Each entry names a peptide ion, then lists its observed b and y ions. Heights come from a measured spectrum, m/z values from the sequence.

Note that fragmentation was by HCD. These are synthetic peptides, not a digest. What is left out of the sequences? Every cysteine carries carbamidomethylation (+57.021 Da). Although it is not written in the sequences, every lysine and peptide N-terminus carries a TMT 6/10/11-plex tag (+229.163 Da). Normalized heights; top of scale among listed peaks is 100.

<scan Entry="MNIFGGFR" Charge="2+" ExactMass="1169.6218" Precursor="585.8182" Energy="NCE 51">
<mzs>475.25 175.12 361.21 588.34 436.23 583.30 735.41 792.43 810.43 322.19 379.21</mzs>
<intensities>100 73 47 31 10 7 7 6 4 3 3</intensities>
<ion>"b2" "y1" "b1" "b3" "y4" "y5" "b4" "b5" "y7" "y2" "y3"</ion>
</scan>

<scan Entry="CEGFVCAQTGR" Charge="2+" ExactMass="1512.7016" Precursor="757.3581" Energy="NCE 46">
<mzs>723.33 576.26 175.12 390.20 822.40 519.24 232.14 982.43 995.47 333.19 532.28 692.31 791.38 1124.52 461.25 938.45</mzs>
<intensities>100 77 67 37 33 30 18 14 14 13 11 7 7 7 5 5</intensities>
<ion>"b4" "b3" "y1" "b1" "b5" "b2" "y2" "b6" "y9" "y3" "y5" "y6" "y7" "y10" "y4" "y8"</ion>
</scan>

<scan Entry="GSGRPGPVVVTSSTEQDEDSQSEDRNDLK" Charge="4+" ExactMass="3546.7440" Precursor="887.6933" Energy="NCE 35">
<mzs>710.87 1064.52 437.77 489.36 832.90 942.49 1020.47 820.94 1337.62 1207.04 568.34 1256.58 376.28 618.87 1156.52 495.28 756.42 768.38 954.44 662.38 294.18 518.81 603.32 884.97 1018.96 705.90 1069.49 890.41 1007.01 718.43 1113.00 1172.07 469.27</mzs>
<intensities>100 63 59 52 49 45 35 27 21 19 18 16 15 15 15 14 14 14 14 13 12 12 12 12 12 11 10 9 9 8 8 8 6</intensities>
<ion>"y10(2+)" "b19(2+)" "y5(2+)" "y2" "y12(2+)" "b17(2+)" "b27(3+)" "b15(2+)" "b24(2+)" "y19(2+)" "b10(2+)" "y20(2+)" "y1" "b11(2+)" "y18(2+)" "y6(2+)" "b14(2+)" "y11(2+)" "y14(2+)" "b12(2+)" "b4(2+)" "b9(2+)" "y8(2+)" "b16(2+)" "y15(2+)" "b13(2+)" "y16(2+)" "y13(2+)" "b18(2+)" "y4" "y17(2+)" "b21(2+)" "b8(2+)"</ion>
</scan>

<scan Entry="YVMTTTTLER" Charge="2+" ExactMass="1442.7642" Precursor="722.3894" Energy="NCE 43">
<mzs>175.12 393.23 492.30 623.34 724.39 825.44 952.48 1051.55 304.16 417.25 518.29 821.44 619.34 926.49 720.39 1027.53 1269.66</mzs>
<intensities>100 82 56 41 26 14 14 14 10 8 8 8 6 6 5 4 4</intensities>
<ion>"y1" "b1" "b2" "b3" "b4" "b5" "y8" "y9" "y2" "y3" "y4" "y7" "y5" "b6" "y6" "b7" "b9"</ion>
</scan>

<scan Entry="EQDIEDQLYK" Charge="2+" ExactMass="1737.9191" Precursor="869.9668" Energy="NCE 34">
<mzs>602.30 959.45 780.48 376.28 539.34 1137.64 359.21 1087.51 1200.59 844.42 715.38 895.51 1024.55 487.27 652.42 1363.66 1252.66 1380.72</mzs>
<intensities>100 81 69 61 49 42 39 29 28 26 25 22 22 20 19 18 11 11</intensities>
<ion>"b3" "b6" "y4" "y1" "y2" "y7" "b1" "b7" "b8" "b5" "b4" "y5" "y6" "b2" "y3" "b9" "y8" "y9"</ion>
</scan>

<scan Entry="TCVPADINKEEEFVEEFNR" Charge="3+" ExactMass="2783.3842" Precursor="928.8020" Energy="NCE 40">
<mzs>491.25 590.32 873.43 175.12 331.22 436.23 565.27 940.45 1198.54 1069.49 922.98 694.32 996.51 1098.04 1327.58 956.49 986.52 289.16 793.38 858.46 1100.56 758.41 793.93 842.92 729.41 899.94 1046.05 1110.57 1684.84</mzs>
<intensities>100 59 45 43 41 28 26 22 20 19 17 13 11 10 10 9 9 8 8 8 7 6 5 4 3 3 3 3 3</intensities>
<ion>"b2" "b3" "b6" "y1" "b1" "y3" "y4" "y7" "y9" "y8" "b12(2+)" "y5" "b13(2+)" "y16(2+)" "y10" "y13(2+)" "b7" "y2" "y6" "b11(2+)" "b8" "b5" "b10(2+)" "y11(2+)" "b9(2+)" "y12(2+)" "b14(2+)" "b15(2+)" "y11"</ion>
</scan>

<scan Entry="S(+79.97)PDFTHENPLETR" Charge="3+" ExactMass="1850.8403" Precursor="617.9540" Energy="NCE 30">
<mzs>615.35 729.39 276.17 619.26 562.24 498.25 858.43 397.17 609.25 497.72 839.37 622.31 728.35 175.12 756.32 548.77 788.85 995.49 667.78 518.29 308.18 405.21 857.36 724.33</mzs>
<intensities>100 73 70 67 59 58 55 47 45 38 38 36 31 23 16 14 14 12 10 8 7 7 6 4</intensities>
<ion>"y5" "y6" "y2" "b8(2+)" "b7(2+)" "y8(2+)" "y7" "b1" "b3" "b6(2+)" "b12(2+)" "y10(2+)" "y12(2+)" "y1" "b4" "y9(2+)" "b11(2+)" "y8" "b9(2+)" "y4" "y5(2+)" "y3" "b5" "b10(2+)"</ion>
</scan>

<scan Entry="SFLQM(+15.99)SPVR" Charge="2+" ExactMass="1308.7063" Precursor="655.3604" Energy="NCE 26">
<mzs>175.12 939.48 705.41 577.35 317.20 1135.60 464.27 371.24 852.45 458.27 993.52 733.37 846.45</mzs>
<intensities>100 40 38 36 35 29 28 26 23 21 17 15 15</intensities>
<ion>"y1" "b6" "b4" "b3" "b1" "b8" "b2" "y3" "b5" "y4" "y8" "y6" "y7"</ion>
</scan>

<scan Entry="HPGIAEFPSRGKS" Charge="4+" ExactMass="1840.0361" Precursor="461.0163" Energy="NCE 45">
<mzs>367.23 521.30 261.16 504.30 604.34 430.76 520.33 689.39 184.12 232.64 568.82 317.70 660.88 689.88 353.22 382.23 463.31 464.28 634.39 106.05 338.72 661.36 834.47 860.52</mzs>
<intensities>100 24 19 17 13 12 11 7 6 6 6 3 3 3 2 2 2 2 2 1 1 1 1 1</intensities>
<ion>"b1" "b3" "b3(2+)" "y7(2+)" "y9(2+)" "y6(2+)" "y3" "y11(2+)" "b1(2+)" "b2(2+)" "y8(2+)" "b4(2+)" "y10(2+)" "b11(2+)" "b5(2+)" "y5(2+)" "y2" "b2" "b4" "y1" "y4(2+)" "b10(2+)" "b6" "y6"</ion>
</scan>